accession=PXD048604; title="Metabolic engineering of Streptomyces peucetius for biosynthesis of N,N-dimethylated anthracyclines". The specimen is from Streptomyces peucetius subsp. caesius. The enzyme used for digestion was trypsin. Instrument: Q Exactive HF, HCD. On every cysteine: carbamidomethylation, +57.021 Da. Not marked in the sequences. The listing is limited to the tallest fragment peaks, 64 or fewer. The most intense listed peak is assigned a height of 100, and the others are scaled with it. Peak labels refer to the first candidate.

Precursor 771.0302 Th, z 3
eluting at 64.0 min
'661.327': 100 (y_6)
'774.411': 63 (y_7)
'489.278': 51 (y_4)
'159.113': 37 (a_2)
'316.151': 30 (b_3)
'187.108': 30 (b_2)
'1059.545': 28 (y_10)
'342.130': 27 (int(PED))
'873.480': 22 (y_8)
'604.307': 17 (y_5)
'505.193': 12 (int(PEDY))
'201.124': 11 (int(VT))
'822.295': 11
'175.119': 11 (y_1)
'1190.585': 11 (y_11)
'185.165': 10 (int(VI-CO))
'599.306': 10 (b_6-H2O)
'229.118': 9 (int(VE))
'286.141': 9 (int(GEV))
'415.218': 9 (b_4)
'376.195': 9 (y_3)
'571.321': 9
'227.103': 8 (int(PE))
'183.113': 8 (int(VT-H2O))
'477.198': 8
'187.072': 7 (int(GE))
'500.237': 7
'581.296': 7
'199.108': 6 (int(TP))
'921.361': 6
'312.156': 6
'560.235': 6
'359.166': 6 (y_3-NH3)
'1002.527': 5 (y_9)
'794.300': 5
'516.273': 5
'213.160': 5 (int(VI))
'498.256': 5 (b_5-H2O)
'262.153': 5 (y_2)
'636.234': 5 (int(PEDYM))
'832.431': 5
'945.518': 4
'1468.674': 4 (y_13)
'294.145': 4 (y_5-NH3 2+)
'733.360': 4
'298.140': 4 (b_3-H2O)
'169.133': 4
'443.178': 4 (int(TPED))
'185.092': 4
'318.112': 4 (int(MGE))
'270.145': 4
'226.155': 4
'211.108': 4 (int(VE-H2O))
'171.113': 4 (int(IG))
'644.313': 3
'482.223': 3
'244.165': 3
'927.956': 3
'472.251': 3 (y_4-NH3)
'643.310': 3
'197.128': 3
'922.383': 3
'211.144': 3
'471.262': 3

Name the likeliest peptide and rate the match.
#1 SVEVTTPEDYMGEVIGDINSR, 99%